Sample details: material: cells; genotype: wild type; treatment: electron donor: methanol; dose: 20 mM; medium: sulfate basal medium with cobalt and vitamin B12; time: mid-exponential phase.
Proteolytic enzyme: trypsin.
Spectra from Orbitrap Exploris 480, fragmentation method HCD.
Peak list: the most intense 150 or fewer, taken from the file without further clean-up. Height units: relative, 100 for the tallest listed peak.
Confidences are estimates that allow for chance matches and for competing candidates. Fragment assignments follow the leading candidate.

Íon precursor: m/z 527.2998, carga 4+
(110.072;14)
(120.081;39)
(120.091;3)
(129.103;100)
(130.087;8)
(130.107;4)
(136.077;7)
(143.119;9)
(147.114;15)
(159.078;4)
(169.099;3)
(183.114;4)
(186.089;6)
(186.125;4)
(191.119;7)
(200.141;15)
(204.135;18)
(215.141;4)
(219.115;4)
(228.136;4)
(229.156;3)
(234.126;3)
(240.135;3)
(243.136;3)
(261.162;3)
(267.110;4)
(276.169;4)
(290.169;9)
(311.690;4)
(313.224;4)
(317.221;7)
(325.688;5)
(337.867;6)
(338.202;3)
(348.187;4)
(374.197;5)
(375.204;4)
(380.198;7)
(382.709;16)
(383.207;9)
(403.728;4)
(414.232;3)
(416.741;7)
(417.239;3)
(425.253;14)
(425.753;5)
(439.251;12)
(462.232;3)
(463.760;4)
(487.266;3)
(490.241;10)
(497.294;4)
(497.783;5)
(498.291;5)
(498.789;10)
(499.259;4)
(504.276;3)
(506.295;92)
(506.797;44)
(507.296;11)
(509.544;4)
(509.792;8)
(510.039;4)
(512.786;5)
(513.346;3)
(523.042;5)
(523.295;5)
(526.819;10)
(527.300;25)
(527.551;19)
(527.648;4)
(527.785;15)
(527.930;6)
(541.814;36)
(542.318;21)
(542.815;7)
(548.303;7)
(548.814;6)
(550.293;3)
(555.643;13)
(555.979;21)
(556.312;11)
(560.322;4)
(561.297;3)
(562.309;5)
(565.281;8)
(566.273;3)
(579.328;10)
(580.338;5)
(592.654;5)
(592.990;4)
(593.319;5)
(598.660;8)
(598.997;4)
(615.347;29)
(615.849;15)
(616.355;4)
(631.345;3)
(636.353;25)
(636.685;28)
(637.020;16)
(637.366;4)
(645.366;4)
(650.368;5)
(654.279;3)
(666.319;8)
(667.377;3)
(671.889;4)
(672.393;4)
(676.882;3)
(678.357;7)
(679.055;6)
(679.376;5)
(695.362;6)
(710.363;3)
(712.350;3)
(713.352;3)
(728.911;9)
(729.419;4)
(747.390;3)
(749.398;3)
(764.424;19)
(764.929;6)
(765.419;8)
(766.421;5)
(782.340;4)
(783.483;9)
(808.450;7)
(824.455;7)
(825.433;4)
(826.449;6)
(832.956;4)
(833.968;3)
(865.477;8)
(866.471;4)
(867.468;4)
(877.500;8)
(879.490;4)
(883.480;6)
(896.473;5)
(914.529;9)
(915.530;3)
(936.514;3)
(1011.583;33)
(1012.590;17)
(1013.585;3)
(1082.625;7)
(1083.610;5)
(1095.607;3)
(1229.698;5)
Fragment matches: 147.114 y1 +K; 204.135 y2 +G; 317.221 y3 +L; 513.346 y5 +PV; 783.483 y7 +NR; 914.529 y8 +M; 1011.583 y9 +P; 506.295 y9 2+; 337.867 y9 3+; 1082.625 y10 +A; 541.814 y10 2+; 1229.698 y11 +F; 615.347 y11 2+; 671.889 y12 2+ +I; 728.911 y13 2+ +N; 764.424 y14 2+ +A; 832.956 y15 2+ +H; 555.643 y15 3+; 598.660 y16 3+ +E; 636.353 y17 3+ +I; 679.055 y18 3+ +K; 509.544 y18 4+; 200.141 b2 +AK; 313.224 b3 +I; 579.328 b5 +EH; 290.169 b5 2+; 650.368 b6 +A; 325.688 b6 2+; 382.709 b7 2+ +N; 877.500 b8 +I; 439.251 b8 2+; 512.786 b9 2+ +F; 1095.607 b10 +A; 548.303 b10 2+; 129.103 y1-H2O; 130.087 y1-NH3; 186.125 y2-H2O; 497.783 y9-NH3 2+; 824.455 y15-NH3 2+; 183.114 b2-NH3; 562.309 b5-NH3; 747.390 b7-NH3; 374.197 b7-NH3 2+; 504.276 b9-NH3 2+; 710.363 b13-H2O 2+; 523.042 prec-NH3 4+; 527.300 prec 4+; 169.099 AP internal; 186.089 AN internal; 191.119 FA-CO internal; 215.141 IE-CO internal; 219.115 FA internal; 228.136 NI internal; 243.136 IE internal; 261.162 IF internal; 267.110 EH internal; 375.204 NIF internal; 380.198 IEH internal; 110.072 immonium H; 120.081 immonium F; 130.107 y1-H2O isotope; 338.202 y9 3+ isotope; 383.207 b7 2+ isotope; 506.797 y9 2+ isotope; 507.296 y9 2+ 2nd isotope; 509.792 y18 4+ isotope; 510.039 y18 4+ 2nd isotope; 523.295 prec-NH3 4+ isotope; 527.551 prec 4+ isotope; 542.318 y10 2+ isotope; 542.815 y10 2+ 2nd isotope; 555.979 y15 3+ isotope; 556.312 y15 3+ 2nd isotope; 598.997 y16 3+ isotope; 615.849 y11 2+ isotope; 616.355 y11 2+ 2nd isotope; 636.685 y17 3+ isotope; 637.020 y17 3+ 2nd isotope; 672.393 y12 2+ isotope; 729.419 y13 2+ isotope; 764.929 y14 2+ isotope; 915.530 y8 isotope; 1012.590 y9 isotope; 1013.585 y9 2nd isotope
Potential peptides:
1. AKIEHANIFAPMNRPVLGK [0.99]
Molecular formula: C95H156N28O24S | Calculated monoisotopic mass: 2105.1568 Da | Explained intensity: 75% | Bonds covered: 16 of 18 | Protein: Anthranilate synthase component I (C3Y92_17745, A0A4P6HU30) | Location: 171-189 | Measured neutral mass: 2105.170 Da | Stretches of unproven order: N13-R14, P15-V16